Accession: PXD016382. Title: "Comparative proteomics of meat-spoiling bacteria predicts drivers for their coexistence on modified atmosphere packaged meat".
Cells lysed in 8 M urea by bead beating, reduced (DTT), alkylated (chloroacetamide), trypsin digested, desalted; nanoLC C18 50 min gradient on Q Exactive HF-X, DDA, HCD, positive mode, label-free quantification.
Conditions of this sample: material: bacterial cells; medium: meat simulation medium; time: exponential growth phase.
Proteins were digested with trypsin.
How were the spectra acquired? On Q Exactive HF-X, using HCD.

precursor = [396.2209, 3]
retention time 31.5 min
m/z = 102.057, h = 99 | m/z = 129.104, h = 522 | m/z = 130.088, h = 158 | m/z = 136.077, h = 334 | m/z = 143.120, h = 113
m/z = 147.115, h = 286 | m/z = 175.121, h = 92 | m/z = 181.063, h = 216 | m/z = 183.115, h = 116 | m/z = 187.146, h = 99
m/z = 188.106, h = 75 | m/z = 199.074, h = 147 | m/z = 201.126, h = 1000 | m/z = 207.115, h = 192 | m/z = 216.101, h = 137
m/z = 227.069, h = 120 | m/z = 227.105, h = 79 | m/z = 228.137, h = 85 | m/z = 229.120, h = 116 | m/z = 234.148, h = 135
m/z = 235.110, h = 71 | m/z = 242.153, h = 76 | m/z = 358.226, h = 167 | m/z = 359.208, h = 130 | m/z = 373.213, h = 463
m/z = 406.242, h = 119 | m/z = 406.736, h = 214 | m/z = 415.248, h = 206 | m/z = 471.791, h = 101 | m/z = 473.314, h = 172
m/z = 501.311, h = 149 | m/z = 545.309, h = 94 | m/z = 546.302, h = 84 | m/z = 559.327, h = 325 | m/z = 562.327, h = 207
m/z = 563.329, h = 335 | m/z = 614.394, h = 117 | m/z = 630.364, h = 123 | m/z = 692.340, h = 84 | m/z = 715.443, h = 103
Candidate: EDLNTLKPEK, probability 99%
Modified residues: none
Formula: C51H87N13O19
Calculated monoisotopic mass: 1185.6241 Da
Matched intensity: 39%
Cleavages seen: 7 of 9
Order not shown by the fragments: E1-D2, P8-E9
Fragment annotation: 129.10 y1-H2O, 373.21 y3, 147.12 y1, 406.74 y7-NH3(2+), 415.25 y7(2+), 358.23 y6(2+), 130.09 y1-NH3, 501.31 y4, 227.07 b2-H2O, 406.24 y7-H2O(2+), 614.39 y5, 715.44 y6, 471.79 y8(2+), 102.06 a1, 242.15 y4-H2O(2+)